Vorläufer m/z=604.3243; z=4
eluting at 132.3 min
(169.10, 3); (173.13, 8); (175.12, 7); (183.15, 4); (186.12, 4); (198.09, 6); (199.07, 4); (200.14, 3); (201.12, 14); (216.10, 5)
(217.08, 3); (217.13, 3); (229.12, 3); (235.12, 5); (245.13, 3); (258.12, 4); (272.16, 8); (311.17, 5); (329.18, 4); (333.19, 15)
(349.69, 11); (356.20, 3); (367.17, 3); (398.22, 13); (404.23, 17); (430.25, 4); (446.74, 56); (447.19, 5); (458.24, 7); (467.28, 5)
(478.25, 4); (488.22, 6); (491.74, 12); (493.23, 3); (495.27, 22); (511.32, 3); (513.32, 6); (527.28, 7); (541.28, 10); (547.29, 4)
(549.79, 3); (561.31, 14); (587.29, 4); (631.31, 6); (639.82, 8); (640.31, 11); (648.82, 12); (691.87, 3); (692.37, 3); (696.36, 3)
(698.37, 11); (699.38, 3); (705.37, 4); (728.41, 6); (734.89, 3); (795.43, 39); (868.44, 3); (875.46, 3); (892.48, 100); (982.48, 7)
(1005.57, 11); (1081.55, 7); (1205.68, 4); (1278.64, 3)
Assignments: [(175.12, "y1 +R"), (561.31, "y4 +SWL"), (698.37, "y5 +H"), (349.69, "y5^2"), (795.43, "y6 +P"), (398.22, "y6^2"), (892.48, "y7 +P"), (446.74, "y7^2"), (1005.57, "y8 +L"), (1205.68, "y10 +SL"), (200.14, "b2 +KA"), (495.27, "b5 +SAH"), (868.44, "b8 +PFE"), (982.48, "b9 +N"), (491.74, "b9^2"), (1081.55, "b10 +V"), (541.28, "b10^2"), (648.82, "b12^2 +QS"), (705.37, "b13^2 +L"), (875.46, "y7-NH3"), (478.25, "b5-NH3"), (1278.64, "b12-H2O"), (639.82, "b12-H2O^2"), (640.31, "b12-NH3^2"), (696.36, "b13-H2O^2"), (467.28, "a5"), (173.13, "int. SL-CO"), (198.09, "int. QS-H2O"), (201.12, "int. SL"), (216.10, "int. QS"), (217.13, "int. PF-CO"), (235.12, "int. HP"), (245.13, "int. PF"), (311.17, "int. QSL-H2O"), (329.18, "int. QSL"), (367.17, "int. ASAH"), (488.22, "int. PFEN"), (587.29, "int. PFENV")]
ID: KASAHPFENVQSLLPPHSWLR (99%)
Elemental formula: C111H168N32O29 | Calculated mass: 2413.2655 Da | Error: +1.1 ppm | Cleavages seen: 13 of 20 | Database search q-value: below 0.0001 | Residues whose order the peaks leave open: K1-A2, S3-H5, P6-E8, S18-L20

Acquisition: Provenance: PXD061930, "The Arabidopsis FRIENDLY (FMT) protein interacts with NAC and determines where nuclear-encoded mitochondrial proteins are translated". Sample organism: Arabidopsis thaliana. Sample details: material: seedlings; time: 8 days growth, 6 h biotin labelling; medium: liquid medium; extract: streptavidin-purified biotinylated proteins, on-bead trypsin digest. The digesting enzyme was trypsin. MS instrument: Q Exactive Plus.